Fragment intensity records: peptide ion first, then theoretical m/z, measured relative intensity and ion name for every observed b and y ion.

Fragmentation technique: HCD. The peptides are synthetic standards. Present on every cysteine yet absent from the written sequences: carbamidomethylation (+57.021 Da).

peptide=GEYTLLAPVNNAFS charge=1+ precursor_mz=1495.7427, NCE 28
350.135/2 = b3
451.182/2 = b4
552.241/3 = y5
564.266/6 = b5
677.350/7 = b6
748.362/100 = y7
819.400/26 = y8
845.440/2 = b8
932.484/4 = y9
944.509/2 = b9
1058.552/2 = b10
1172.595/2 = b11
1243.632/4 = b12
1390.700/2 = b13

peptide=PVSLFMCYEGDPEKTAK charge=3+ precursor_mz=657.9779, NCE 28
147.113/7 = y1
197.128/32 = b2
218.150/4 = y2
284.160/16 = b3
319.198/8 = y3
337.198/21 = y6++
394.711/2 = y7++
397.245/9 = b4
423.222/6 = y8++
447.293/7 = y4
487.743/5 = y9++
544.313/14 = b5
569.275/4 = y10++
649.290/20 = y11++
673.388/53 = y6
675.353/11 = b6
714.810/15 = y12++
788.345/35 = y13++
835.384/8 = b7
844.887/11 = y14++
845.436/42 = y8
888.403/100 = y15++
937.937/26 = y16++
974.479/23 = y9
998.447/2 = b8
1137.542/20 = y10
1297.573/10 = y11
1299.538/4 = b11
1428.613/5 = y12

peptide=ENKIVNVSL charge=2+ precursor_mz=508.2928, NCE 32
132.102/50 = y1
219.134/100 = y2
243.140/2 = b4++
244.093/3 = b2
318.202/2 = y3
349.695/4 = b6++
372.188/7 = b3
399.229/2 = b7++
432.245/1 = y4
442.745/1 = b8++
485.272/16 = b4
584.340/13 = b5
698.383/28 = b6
772.493/4 = y7
797.452/14 = b7
884.484/4 = b8

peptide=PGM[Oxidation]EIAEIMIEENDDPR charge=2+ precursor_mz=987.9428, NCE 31
155.081/4 = b2
175.119/4 = y1
272.172/100 = y2
302.117/6 = b3
387.199/3 = y3
431.159/14 = b4
544.244/7 = b5
615.281/4 = b6
616.269/4 = y5
744.323/4 = b7
745.311/5 = y6
857.407/5 = b8
874.354/9 = y7
1101.532/3 = b10
1118.478/9 = y9
1231.562/7 = y10
1360.605/4 = y11
1431.642/8 = y12

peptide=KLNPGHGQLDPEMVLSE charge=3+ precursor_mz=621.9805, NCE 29
148.060/31 = y1
235.092/71 = y2
348.177/10 = y3
356.229/3 = b3
416.725/2 = b8++
530.780/12 = b10++
579.307/4 = b11++
643.828/71 = b12++
647.362/2 = b6
706.330/1 = y13++
709.348/100 = b13++
758.882/72 = b14++
815.424/12 = b15++
858.941/3 = b16++
945.526/3 = b9
1060.553/13 = b10
1286.649/1 = b12

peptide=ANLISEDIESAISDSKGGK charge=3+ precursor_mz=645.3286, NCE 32
147.113/5 = y1
186.087/100 = b2
261.156/13 = y3
299.171/52 = b3
339.674/2 = y7++
389.251/2 = y4
396.217/2 = y8++
412.255/4 = b4
476.283/16 = y5
539.772/2 = y11++
591.310/8 = y6
596.314/8 = y12++
653.828/12 = y13++
678.342/43 = y7
718.349/10 = y14++
761.865/85 = y15++
791.426/28 = y8
818.407/41 = y16++
862.463/20 = y9
874.949/14 = y17++
949.495/40 = y10
1078.537/35 = y11
1191.622/7 = y12
1306.649/6 = y13
1522.723/1 = y15

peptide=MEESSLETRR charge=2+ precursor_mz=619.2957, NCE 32
175.119/59 = y1
261.090/65 = b2
337.701/3 = y5++
381.217/11 = y6++
390.133/17 = b3
424.733/68 = y7++
432.268/29 = y3
477.165/3 = b4
489.254/100 = y8++
553.775/25 = y9++
561.310/7 = y4
564.197/3 = b5
674.394/5 = y5
677.281/2 = b6
761.426/9 = y6
848.458/9 = y7
907.371/3 = b8
977.501/11 = y8
1063.472/28 = b9
1106.544/4 = y9